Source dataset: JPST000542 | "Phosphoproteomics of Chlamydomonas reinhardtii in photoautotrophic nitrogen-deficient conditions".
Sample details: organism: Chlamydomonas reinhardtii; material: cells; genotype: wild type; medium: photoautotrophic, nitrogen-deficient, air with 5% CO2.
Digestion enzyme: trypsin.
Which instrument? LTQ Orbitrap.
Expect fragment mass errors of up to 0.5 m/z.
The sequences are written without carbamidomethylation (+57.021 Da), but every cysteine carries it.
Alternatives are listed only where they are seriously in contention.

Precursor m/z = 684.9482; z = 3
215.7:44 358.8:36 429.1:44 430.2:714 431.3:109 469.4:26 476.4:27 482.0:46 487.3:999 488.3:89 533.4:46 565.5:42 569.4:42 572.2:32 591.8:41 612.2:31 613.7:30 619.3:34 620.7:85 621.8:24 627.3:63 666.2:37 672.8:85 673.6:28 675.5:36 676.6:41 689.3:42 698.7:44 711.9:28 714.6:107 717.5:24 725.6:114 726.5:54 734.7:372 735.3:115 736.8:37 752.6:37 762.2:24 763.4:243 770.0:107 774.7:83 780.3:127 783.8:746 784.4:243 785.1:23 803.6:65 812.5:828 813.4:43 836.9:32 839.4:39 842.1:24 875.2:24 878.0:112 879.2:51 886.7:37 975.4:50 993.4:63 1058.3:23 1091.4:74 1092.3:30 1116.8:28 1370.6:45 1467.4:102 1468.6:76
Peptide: S(+79.97)LGS(+79.97)EDEGGVTFGAVGPTGR (probable)
Mods: phosphorylation on S1 and phosphorylation on S4
Chemical formula: C79H127N23O37P2
Mass error: -0.5 ppm
Explained intensity: 70%
Cleavages seen: 5 of 19
Residues whose order the peaks leave open: S1-V10, T11-G13, P17-R20
Ions assigned: y4+ = 430.2, y4++ = 215.7, y5+ = 487.3, y10++ = 482.0, b10+ = 1091.4, b13++ = 698.7, b14+ = 1467.4, b15++ = 783.8, b16++ = 812.5, y5-H2O+ = 469.4, y6-NH3+ = 569.4, y18-H2O++ = 878.0, b7-H3PO4+ = 780.3, b10-H3PO4+ = 993.4, b14-H2O++ = 725.6, b16-H3PO4++ = 763.4, b14++ or b15-H3PO4++ = 734.7, y16++ or b15-H2O++ = 774.7, y4+ iso1 = 431.3, y5+ iso1 = 488.3, b10+ iso1 = 1092.3